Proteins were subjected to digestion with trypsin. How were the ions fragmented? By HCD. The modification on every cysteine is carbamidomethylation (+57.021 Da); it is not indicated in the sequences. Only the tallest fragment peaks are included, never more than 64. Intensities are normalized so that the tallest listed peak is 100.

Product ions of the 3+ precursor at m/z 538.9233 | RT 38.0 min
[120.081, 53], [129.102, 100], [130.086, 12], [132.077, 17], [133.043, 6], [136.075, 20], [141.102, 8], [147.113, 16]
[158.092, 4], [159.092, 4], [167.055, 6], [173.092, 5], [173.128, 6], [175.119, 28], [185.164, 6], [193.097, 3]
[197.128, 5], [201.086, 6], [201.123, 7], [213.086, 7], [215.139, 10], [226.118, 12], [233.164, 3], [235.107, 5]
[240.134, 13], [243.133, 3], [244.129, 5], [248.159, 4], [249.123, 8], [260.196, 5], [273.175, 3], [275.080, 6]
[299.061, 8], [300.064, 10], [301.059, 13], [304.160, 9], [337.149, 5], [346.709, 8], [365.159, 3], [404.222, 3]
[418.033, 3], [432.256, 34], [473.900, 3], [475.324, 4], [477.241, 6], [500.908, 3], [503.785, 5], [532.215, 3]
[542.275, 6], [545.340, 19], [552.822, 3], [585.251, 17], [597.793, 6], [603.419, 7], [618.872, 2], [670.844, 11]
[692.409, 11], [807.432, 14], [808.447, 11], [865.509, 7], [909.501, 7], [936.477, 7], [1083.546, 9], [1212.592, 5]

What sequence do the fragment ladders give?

With a charge of 3+, the precursor at m/z 538.9233 amounts to 1613.748 Da as a neutral molecule.

The y series goes from the C-terminus, and its starting value is water plus a proton (19.018):
y1 175.119: +156.101 = R
y2 304.160: +129.041 = E
y3 432.256: +128.096 = K
y4 545.340: +113.084 = L/I
y5 692.409: +147.069 = F
y6 807.432: +115.023 = D
y7 936.477: +129.045 = E
y8 1083.546: +147.069 = F
y9 1212.592: +129.046 = E
Step from the final y ion to the whole peptide (MH+): 402.16 = a gap, not read here

In the b series, reading runs from the N-terminus and begins at a proton (1.007):
b2 275.080: +274.073 = perhaps C(+57.02) + N (order unknown)
b4 532.215: +257.135 = perhaps A + W, or E + K, or R + T (order unknown)

Between the cleavages of b 275.080 and y 1212.592, by the precursor mass: 128.09 = K

Combined: {274.073}KEFEDFLKER. These steps give only the mass of each gap. L stands for leucine or isoleucine, which have the same mass.

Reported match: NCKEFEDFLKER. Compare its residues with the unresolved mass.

The gap of 274.073 is NC(+57.02), calculated 274.074.
Total: 1613.751 Da calculated, 1613.748 Da from the precursor.

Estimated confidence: 0.99
Identified fragments:
mz,ion
120.081,Imm-F
133.043,Imm-C(cam)
158.092,y1-NH3
175.119,y1
273.175,y4²⁺
275.080,b2
304.160,y2
346.709,y5²⁺
404.222,y6²⁺
432.256,y3
500.908,y11³⁺
532.215,b4
542.275,y8²⁺
545.340,y4
597.793,y9-H2O²⁺
670.844,y10²⁺
692.409,y5
807.432,y6
936.477,y7
1083.546,y8
1212.592,y9